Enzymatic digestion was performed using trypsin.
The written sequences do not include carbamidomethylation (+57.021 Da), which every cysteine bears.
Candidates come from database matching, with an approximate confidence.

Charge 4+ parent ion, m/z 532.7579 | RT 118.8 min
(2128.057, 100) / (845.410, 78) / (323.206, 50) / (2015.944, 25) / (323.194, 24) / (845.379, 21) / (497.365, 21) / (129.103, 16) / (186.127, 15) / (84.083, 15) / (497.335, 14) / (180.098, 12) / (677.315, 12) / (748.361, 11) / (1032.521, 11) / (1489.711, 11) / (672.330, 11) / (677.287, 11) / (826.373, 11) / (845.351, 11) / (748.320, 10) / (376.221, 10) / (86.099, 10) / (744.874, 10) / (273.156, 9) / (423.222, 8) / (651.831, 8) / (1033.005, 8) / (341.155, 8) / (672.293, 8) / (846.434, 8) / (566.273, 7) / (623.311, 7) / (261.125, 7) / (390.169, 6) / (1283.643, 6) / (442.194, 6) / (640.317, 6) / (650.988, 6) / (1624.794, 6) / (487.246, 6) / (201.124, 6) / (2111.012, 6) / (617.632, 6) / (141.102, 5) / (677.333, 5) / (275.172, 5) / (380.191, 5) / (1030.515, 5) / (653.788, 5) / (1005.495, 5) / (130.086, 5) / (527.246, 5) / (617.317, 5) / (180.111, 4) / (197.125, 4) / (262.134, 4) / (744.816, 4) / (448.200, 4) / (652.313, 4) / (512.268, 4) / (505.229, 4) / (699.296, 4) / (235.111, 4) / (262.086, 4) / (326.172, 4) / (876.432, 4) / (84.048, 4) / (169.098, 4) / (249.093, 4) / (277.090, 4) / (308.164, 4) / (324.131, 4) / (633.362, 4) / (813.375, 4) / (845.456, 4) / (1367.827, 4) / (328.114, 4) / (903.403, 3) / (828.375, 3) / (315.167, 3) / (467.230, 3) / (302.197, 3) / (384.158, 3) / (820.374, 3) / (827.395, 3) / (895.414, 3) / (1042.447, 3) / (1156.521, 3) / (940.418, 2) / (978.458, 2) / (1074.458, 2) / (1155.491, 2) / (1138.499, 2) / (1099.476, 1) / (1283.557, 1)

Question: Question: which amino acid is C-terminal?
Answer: Lysine, K.

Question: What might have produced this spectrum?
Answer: LM(ox)ELHGEGGGTGKPAGDETGAK
Reliability: very high, 99%

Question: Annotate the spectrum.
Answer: 275.172 [y3], 376.221 [y4], 677.315 [y7], 748.361 [y8], 845.410 [y9], 487.246 [y10^2], 1030.515 [y11], 566.273 [y12^2], 623.311 [y14^2], 651.831 [y15^2], 744.874 [y17^2], 813.375 [y18^2], 672.293 [y21^3], 261.125 [b2], 390.169 [b3], 640.317 [b5], 826.373 [b7], 442.194 [b8^2], 940.418 [b9], 1155.491 [b12], 1283.643 [b13], 129.103 [y1-H2O], 130.086 [y1-NH3], 201.124 [y2-NH3], 180.098 [y4-NH3^2], 827.395 [y9-H2O], 828.375 [y9-NH3], 197.125 [b2-CH4SO], 326.172 [b3-CH4SO], 876.432 [b9-CH4SO], 86.099 [a1], 324.131 [HGE internal], 380.191 [ELH internal], 84.083 [immonium K-NH3]

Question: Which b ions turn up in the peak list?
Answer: b2, b3, b5, b7, b8, b9, b12 and b13.